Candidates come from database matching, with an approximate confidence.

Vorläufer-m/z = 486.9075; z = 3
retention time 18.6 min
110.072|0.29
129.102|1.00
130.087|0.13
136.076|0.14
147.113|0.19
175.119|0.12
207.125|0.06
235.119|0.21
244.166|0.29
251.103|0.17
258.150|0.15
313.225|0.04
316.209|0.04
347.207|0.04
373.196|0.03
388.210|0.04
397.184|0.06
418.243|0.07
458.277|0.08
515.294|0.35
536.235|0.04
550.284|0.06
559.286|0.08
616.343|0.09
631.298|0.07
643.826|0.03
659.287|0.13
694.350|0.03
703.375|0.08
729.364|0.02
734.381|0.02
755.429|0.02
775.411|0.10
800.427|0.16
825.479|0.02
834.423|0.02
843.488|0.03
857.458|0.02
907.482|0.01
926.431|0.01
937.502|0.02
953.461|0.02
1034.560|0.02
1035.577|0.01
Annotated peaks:
- 515.294: y(5)
- 110.072: immonium H
- 800.427: y(8)
- 258.150: y(5)++
- 659.287: b(6)
- 175.119: y(1)
- 616.343: y(6)
- 703.375: y(7)
- 418.243: y(4)
- 631.298: a(6)
- 347.207: y(3)
- 694.350: y(13)++
- 643.826: y(12)++
- 937.502: y(9)
Likeliest peptide: ATDHPHPSTPATAR
Match probability: 99%
Calculated monoisotopic mass: 1457.7011 Da; Explained intensity: 35%; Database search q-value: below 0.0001; Protein's organism: Mus musculus; Residues whose order the peaks leave open: D3-P5, T12-A13

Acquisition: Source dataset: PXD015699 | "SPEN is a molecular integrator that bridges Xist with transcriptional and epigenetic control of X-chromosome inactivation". The sample is from Mus musculus. Sample details: material: nuclear extract; extract: GFP-trap immunoprecipitate. The digestion used trypsin. Measured on Q Exactive HF-X (HCD).